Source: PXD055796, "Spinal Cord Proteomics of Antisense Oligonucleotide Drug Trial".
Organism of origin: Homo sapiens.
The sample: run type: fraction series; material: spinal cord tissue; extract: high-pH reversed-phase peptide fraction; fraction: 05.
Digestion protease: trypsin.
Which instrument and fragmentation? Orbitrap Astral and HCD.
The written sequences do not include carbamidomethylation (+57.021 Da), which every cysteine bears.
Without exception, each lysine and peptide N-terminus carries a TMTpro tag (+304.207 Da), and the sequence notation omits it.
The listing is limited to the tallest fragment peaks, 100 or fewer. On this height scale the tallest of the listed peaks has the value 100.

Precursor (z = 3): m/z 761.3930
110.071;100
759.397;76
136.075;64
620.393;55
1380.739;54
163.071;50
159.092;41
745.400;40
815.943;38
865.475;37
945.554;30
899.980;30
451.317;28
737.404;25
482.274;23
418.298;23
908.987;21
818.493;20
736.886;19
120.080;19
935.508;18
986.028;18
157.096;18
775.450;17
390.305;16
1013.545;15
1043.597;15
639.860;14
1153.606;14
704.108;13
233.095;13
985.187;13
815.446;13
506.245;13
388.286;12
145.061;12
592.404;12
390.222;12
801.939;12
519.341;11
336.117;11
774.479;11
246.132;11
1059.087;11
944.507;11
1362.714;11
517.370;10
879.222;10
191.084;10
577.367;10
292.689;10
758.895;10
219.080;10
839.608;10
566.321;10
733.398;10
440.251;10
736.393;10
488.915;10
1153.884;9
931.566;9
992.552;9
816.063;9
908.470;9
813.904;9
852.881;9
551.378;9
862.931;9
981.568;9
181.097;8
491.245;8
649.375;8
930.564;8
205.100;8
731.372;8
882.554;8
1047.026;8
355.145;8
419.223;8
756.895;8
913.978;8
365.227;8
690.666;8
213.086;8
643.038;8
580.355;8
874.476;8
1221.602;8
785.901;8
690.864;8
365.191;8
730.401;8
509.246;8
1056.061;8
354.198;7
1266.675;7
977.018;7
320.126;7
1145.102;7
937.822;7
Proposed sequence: LTTPTYGDLNHLVSATMSG
Estimated probability: 0.99
Other contenders: none close
Molecular formula: C93[13C]7H161N23[15N]2O33S
Theoretical neutral mass: 2281.1585 Da
Error: -0.6 ppm
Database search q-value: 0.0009
Neutral mass: 2281.157 Da
Order not fixed by the main ion series: P4-T5, G7-D8, T16-M17, S18-G19
Peak labels: 163.071 is y_2 | 418.298 is b_1 | 519.341 is b_2 | 620.393 is b_3 | 818.493 is b_5 | 981.568 is b_6 | 1153.606 is b_8 | 1266.675 is b_9 | 1380.739 is b_10 | 759.397 is b_11^2+ | 815.943 is b_12^2+ | 865.475 is b_13^2+ | 908.987 is b_14^2+ | 944.507 is b_15^2+ | 145.061 is y_2-18 | 1362.714 is b_10-18 | 899.980 is b_14-18^2+ | 935.508 is b_15-18^2+ | 986.028 is b_16-18^2+ | 390.305 is a_1 | 592.404 is a_3 | 191.084 is int MS-28 | 205.100 is int TM-28 | 219.080 is int MS | 233.095 is int TM | 320.126 is int TMS | 336.117 is int YGD | 365.191 is int LNH | 110.071 is imm(H) | 136.075 is imm(Y)